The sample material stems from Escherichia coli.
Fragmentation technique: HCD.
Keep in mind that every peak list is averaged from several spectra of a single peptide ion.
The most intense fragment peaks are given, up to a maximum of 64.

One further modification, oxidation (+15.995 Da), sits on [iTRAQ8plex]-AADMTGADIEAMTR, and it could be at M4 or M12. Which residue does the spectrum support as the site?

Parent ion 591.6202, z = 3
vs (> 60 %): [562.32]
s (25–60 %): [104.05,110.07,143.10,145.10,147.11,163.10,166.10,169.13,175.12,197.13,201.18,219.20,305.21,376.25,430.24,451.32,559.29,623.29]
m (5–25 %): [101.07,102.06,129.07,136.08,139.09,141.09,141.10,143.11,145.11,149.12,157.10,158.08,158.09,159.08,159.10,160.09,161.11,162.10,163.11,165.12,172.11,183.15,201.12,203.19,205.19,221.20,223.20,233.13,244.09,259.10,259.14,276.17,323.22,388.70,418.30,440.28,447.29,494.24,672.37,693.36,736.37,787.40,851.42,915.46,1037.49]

site: M12 | peptide: [iTRAQ8plex]-AADMTGADIEAM[Oxidation]TR. When tested against y4+ at 494.24, y5+ at 623.29 and b4+ at 693.36, the placement at M12 holds and the placement at M4 does not.

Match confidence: near certain
Peak identities:
102.06 immonium E
104.05 immonium M
158.09 y1-NH3+
175.12 y1+
244.09 int(GAD)
259.14 y2-NH3+
276.17 y2+
305.21 intact tag
376.25 b1+
430.24 y4-CH4SO+
447.29 b2+
494.24 y4+
559.29 y5-CH4SO+
562.32 b3+
623.29 y5+
672.37 y6-CH4SO+
693.36 b4+
736.37 y6+
787.40 y7-CH4SO+
851.42 b6+
915.46 y9-CH4SO+
1037.49 b8+